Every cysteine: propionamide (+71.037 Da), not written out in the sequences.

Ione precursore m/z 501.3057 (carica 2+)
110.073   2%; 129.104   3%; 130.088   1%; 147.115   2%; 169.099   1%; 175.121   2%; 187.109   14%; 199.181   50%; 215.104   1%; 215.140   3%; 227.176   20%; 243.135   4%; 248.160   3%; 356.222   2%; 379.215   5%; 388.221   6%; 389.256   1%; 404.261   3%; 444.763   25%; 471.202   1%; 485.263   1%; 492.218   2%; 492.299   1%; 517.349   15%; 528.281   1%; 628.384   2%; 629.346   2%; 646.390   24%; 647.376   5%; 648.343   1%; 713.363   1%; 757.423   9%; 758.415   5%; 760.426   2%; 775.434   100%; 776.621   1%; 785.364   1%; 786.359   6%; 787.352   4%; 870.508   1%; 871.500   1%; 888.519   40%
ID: ILEEIRTK (prob. 0.99)
Mods: none
Chemical formula: C44H80N12O14
Mass error: +5.1 ppm
Matched intensity: 87%
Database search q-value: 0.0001
Source protein: Threonine--tRNA ligase (thrS, A0A1M6F7E6)
Position in protein: 626-633
Residues whose order the peaks leave open: none
Peak assignments:
y6: 775.434
a2: 199.181
y7: 888.519
y7++: 444.763
y5: 646.390
b2: 227.176
y4: 517.349
y6-H2O: 757.423
y6++: 388.221
y6-H2O++: 379.215
y6-NH3: 758.415
int(LE): 243.135
y3: 404.261
int(LE-CO): 215.140
y2: 248.160
y1-H2O: 129.104
y1: 147.115
b3: 356.222
y5-H2O: 628.384
y7-H2O: 870.508
precursor-H2O++: 492.299
b4: 485.263
int(EEIR): 528.281
y7-NH3: 871.500
y1-NH3: 130.088

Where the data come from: The sample was prepared from Desulfofundulus sp. TPOSR. Sample details: strain: TPOSR (DSM 110707); genome: GCF_011393055.1; material: cells; treatment: lactate (20 mM) as electron donor; time: mid-exponential phase. Digestion was done with trypsin. Measured on Orbitrap Exploris 480 (HCD).